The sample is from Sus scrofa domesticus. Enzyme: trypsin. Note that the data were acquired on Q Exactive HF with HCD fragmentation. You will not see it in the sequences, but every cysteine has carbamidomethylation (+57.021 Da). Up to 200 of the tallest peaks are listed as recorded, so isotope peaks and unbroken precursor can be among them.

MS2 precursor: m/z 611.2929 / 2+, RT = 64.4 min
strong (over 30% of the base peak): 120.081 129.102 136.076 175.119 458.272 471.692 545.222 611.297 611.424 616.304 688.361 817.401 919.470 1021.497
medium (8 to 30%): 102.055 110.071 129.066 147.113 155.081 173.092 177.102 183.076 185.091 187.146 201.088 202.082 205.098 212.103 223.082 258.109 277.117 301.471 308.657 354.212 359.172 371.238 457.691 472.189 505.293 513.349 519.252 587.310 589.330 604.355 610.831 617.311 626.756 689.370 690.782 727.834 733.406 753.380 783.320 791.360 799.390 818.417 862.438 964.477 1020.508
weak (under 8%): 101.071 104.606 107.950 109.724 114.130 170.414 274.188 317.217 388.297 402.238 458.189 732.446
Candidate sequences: {"EAGFETESPVR": 0.99}
Mods: none
Monoisotopic mass: 1220.5673 Da
Mass error: +3.2 ppm
Intensity explained: 36%
Backbone bonds with an ion: 9 of 10
Precursor neutral mass: 1220.571 Da
Peptide ends: one end was not made by the enzyme
Order not shown by the fragments: E1-A2
Assignments:
| m/z | ion |
|---|---|
| 175.119 | y1 |
| 274.188 | y2 |
| 371.238 | y3 |
| 458.272 | y4 |
| 587.310 | y5 |
| 688.361 | y6 |
| 817.401 | y7 |
| 964.477 | y8 |
| 1021.497 | y9 |
| 201.088 | b2 |
| 258.109 | b3 |
| 354.212 | y3-NH3 |
| 799.390 | y7-H2O |
| 183.076 | b2-H2O |
| 102.055 | a1 |
| 173.092 | a2 |
| 120.081 | Imm-F |
| 689.370 | y6 isotope |